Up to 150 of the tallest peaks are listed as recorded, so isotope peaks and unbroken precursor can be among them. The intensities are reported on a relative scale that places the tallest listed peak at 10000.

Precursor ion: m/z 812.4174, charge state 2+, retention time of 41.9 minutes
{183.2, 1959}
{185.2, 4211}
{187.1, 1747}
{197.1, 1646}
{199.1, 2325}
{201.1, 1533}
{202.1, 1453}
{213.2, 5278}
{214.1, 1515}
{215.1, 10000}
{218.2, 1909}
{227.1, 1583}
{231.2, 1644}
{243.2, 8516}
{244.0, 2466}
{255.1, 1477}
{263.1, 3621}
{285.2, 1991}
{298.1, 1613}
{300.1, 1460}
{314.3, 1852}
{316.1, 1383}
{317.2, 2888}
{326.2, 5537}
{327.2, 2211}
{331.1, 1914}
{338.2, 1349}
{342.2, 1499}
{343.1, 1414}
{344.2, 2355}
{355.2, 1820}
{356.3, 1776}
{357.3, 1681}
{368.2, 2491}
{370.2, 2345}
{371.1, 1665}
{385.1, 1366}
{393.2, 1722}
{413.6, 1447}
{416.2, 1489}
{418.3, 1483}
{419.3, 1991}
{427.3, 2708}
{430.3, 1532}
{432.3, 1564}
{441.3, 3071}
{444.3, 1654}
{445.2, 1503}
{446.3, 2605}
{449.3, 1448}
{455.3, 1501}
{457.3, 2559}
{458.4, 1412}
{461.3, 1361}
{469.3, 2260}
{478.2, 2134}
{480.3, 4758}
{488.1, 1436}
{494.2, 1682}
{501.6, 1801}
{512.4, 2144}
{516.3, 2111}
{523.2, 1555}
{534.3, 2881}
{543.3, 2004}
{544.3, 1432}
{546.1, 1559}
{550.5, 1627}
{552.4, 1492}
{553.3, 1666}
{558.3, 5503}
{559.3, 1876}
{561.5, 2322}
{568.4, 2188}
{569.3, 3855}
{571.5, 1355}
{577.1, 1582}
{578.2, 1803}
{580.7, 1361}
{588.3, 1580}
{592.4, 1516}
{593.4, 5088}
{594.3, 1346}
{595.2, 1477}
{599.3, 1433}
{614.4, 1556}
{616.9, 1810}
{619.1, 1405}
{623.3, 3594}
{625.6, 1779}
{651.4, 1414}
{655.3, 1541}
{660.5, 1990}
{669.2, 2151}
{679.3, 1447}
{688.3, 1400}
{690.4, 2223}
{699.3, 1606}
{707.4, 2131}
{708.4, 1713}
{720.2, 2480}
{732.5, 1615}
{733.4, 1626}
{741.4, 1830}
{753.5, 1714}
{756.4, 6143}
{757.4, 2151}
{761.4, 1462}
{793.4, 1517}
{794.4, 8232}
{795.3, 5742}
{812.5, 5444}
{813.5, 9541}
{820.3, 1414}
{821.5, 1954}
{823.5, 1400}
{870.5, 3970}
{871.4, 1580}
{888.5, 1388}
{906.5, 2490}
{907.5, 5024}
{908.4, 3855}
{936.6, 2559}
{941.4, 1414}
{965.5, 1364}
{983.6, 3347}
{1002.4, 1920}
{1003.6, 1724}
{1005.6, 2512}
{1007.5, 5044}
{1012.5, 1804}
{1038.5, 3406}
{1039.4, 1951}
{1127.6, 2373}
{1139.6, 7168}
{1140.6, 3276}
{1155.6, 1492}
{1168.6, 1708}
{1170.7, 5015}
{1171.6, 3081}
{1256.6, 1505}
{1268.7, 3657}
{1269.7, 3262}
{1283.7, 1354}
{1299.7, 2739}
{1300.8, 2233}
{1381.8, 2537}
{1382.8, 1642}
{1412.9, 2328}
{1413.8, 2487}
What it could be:
1. EILETMLSNFEVAK | 99%
Modifications: none
Molecular formula: C72H118N16O24S
Precursor error: -1.4 ppm
Explained intensity: 25%
Bonds covered: 11 of 13
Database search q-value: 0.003
Neutral mass: 1622.820 Da
Stretches of unproven order: E1-I2, A13-K14
Interpreted peaks: 218.2 y2+, 317.2 y3+, 446.3 y4+, 593.4 y5+, 707.4 y6+, 794.4 y7+, 907.5 y8+, 1038.5 y9+, 1139.6 y10+, 1268.7 y11+, 1381.8 y12+, 243.2 b2+, 201.1 y2-NH3+, 690.4 y6-NH3+, 338.2 b3-H2O+, 568.4 b5-H2O+, 215.1 a2+, 457.3 a4+, 558.3 a5+, 594.3 y5+ isotope, 1039.4 y9+ isotope, 1140.6 y10+ isotope, 1269.7 y11+ isotope, 1382.8 y12+ isotope

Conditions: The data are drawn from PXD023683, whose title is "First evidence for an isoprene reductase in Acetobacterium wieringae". Conditions of this sample: organism: enrichment culture (Acetobacterium wieringae and Comamonas sp.); material: cells; medium: H2/bicarbonate minimal medium; treatment: isoprene; time: 10 days. Enzymatic digestion was performed using trypsin. Acquisition details: instrument Orbitrap Fusion Lumos, fragmentation HCD. Fragment m/z values are accurate only to about 0.5.